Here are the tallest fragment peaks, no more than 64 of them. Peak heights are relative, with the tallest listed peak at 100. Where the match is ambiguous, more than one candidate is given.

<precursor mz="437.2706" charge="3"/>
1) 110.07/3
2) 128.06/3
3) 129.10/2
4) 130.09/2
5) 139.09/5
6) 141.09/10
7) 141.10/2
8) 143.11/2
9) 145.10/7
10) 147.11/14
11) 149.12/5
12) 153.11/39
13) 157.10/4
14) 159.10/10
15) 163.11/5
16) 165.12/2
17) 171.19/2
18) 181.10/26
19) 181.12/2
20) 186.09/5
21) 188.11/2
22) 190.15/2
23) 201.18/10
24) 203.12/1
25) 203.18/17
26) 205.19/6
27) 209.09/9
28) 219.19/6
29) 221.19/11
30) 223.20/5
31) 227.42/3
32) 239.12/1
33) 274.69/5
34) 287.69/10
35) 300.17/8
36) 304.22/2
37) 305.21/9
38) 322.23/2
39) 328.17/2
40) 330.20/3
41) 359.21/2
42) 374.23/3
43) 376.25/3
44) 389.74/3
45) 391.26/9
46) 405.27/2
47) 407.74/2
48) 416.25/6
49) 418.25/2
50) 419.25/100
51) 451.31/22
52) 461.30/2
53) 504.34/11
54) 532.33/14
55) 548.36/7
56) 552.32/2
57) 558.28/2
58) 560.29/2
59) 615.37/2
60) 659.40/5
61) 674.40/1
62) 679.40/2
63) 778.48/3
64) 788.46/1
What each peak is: 451.31 -> y1, 548.36 -> y2, 274.69 -> y2++, 679.40 -> y3, 778.48 -> y4, 389.74 -> y4++, 418.25 -> y5++, 532.33 -> b3, 504.34 -> a3, 305.21 -> whole tag
What it could be:
#1 (+304.21)-GLGVMPK(+304.21) [85%]
Mods: an iTRAQ 8-plex tag on the N-terminus and an iTRAQ 8-plex tag on K7
Error: -11.4 ppm
Cleavages seen: 5 of 6
Observed mass: 1308.790 Da

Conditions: The material is from Capra hircus. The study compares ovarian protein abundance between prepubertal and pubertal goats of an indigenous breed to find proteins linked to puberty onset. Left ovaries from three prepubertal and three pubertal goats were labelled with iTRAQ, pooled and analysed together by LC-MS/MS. Experimental condition: strain: Anhui white goat; material: ovary; itraq mix: prepubertal and pubertal ovaries. Cleaved with trypsin. The mass spectrometer was Q Exactive HF.